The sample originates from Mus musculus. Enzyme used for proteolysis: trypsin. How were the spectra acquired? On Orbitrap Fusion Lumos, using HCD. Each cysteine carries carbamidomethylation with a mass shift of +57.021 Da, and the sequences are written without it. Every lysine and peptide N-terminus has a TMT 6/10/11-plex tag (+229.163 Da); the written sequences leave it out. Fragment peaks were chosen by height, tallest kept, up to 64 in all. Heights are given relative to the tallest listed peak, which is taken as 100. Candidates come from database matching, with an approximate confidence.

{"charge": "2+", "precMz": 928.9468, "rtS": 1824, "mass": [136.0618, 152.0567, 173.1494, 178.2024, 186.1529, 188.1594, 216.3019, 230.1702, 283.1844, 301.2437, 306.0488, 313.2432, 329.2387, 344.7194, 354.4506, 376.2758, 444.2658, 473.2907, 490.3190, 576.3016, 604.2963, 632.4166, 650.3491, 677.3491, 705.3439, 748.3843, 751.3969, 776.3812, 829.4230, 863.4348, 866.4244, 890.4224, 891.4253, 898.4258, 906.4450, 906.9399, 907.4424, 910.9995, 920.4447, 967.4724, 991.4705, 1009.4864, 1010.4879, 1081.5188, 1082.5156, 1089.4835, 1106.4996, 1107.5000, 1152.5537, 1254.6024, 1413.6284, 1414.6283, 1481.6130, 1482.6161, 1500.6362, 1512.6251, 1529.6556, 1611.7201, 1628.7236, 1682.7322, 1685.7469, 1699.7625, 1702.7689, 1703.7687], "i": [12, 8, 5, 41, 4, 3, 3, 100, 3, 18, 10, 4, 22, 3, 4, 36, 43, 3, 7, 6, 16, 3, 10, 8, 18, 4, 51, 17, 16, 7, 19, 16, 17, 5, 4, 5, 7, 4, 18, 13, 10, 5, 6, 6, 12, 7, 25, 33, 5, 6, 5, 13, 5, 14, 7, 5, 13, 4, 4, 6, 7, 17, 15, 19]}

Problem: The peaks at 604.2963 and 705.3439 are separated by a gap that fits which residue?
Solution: The two peaks differ by 101.0476; this matches threonine (T), residue mass 101.0477.

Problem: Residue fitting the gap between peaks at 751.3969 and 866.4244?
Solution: A gap of 115.0275 fits asparagine (N) with deamidation, residue mass 115.0269.

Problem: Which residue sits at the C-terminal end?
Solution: K, that is, lysine.

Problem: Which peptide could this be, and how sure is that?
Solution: VDCTANTN[Deamidated]TCNK
Assignment confidence: 99%

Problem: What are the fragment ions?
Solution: 230.1702: intact tag, 301.2437: a1, 329.2387: b1, 376.2758: y1, 444.2658: b2, 473.2907: y2-NH3, 490.3190: y2, 576.3016: a3, 604.2963: b3, 650.3491: y3, 677.3491: a4, 705.3439: b4, 748.3843: a5, 751.3969: y4, 776.3812: b5, 866.4244: y5, 890.4224: b6, 891.4253: b6 13C, 967.4724: y6, 991.4705: b7, 1081.5188: y7, 1106.4996: b8, 1107.5000: b8 13C, 1152.5537: y8, 1413.6284: y10, 1481.6130: b11

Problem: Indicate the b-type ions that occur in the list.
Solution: b1, b2, b3, b4, b5, b6, b7, b8 and b11.

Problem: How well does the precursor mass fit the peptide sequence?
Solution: The calculated m/z is 928.9478, so the error is -1.0 ppm.